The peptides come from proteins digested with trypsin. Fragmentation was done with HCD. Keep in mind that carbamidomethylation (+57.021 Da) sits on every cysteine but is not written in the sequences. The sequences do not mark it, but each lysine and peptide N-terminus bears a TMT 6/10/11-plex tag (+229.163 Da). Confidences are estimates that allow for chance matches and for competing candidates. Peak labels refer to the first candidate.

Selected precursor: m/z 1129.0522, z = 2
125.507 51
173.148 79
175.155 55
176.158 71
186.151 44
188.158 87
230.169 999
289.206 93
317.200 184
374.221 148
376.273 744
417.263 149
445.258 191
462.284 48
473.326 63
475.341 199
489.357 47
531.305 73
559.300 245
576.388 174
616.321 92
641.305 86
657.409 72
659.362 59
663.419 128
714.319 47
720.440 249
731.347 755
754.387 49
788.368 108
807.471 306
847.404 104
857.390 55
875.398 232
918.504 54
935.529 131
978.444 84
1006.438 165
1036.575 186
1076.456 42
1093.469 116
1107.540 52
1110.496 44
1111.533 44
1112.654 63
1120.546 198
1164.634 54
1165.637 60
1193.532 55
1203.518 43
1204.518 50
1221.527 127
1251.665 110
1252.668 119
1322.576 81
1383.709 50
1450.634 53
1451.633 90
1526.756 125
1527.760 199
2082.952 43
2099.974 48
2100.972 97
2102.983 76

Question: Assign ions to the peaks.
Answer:
| m/z | ion |
|---|---|
| 376.27 | y1 |
| 475.34 | y2 |
| 576.39 | y3 |
| 663.42 | y4 |
| 720.44 | y5 |
| 807.47 | y6 |
| 935.53 | y7 |
| 1036.58 | y8 |
| 1164.63 | y9 |
| 1251.67 | y10 |
| 1526.76 | y13 |
| 317.20 | b1 |
| 374.22 | b2 |
| 445.26 | b3 |
| 559.30 | b4 |
| 616.32 | b5 |
| 731.35 | b6 |
| 788.37 | b7 |
| 875.40 | b8 |
| 1006.44 | b9 |
| 1093.47 | b10 |
| 1221.53 | b11 |
| 1322.58 | b12 |
| 1450.63 | b13 |
| 918.50 | y7-NH3 |
| 714.32 | b6-NH3 |
| 857.39 | b8-H2O |
| 1203.52 | b11-H2O |
| 289.21 | a1 |
| 417.26 | a3 |
| 531.31 | a4 |
| 847.40 | a8 |
| 978.44 | a9 |
| 1193.53 | a11 |
| 1120.55 | parent-NH3^2 |
| 230.17 | whole tag |
| 1165.64 | y9 13C |
| 1204.52 | b11-H2O 13C |
| 1252.67 | y10 13C |
| 1451.63 | b13 13C |
| 1527.76 | y13 13C |

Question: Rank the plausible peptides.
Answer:
* SGANGDGSMSQTQSGSTVK 99%